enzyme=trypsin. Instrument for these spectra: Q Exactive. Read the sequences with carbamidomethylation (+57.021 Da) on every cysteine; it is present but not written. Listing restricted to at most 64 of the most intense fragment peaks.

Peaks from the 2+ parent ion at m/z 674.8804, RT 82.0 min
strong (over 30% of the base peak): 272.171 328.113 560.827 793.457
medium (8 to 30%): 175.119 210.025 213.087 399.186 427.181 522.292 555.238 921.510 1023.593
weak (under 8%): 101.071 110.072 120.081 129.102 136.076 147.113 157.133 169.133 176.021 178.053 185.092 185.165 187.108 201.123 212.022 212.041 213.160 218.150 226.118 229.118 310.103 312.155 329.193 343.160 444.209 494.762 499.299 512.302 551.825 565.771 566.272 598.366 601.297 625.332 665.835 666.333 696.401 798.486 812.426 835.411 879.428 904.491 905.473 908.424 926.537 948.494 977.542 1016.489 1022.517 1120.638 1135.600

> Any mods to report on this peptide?
Negative.

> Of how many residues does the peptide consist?
Number of residues: 14.

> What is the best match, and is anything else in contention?
EVPPGATVVGIPGR, 98%

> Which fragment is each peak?
y12(2+) 560.827
y11 1023.593
y1 175.119
y11(2+) 512.302
y6 598.366
b2 229.118
y3 329.193
y5 499.299
y12 1120.638
a2 201.123
y8 798.486
y10 926.537
PGA internal 226.118
y12-18(2+) 551.825
Probably mixed in: DPDVQPPVLDPR, 2+, precursor 674.35. Ions: b2 213.087, y2 272.171, b3 328.113, b4 427.181, b5 555.238, y6 696.401, y7 793.457, y8 921.510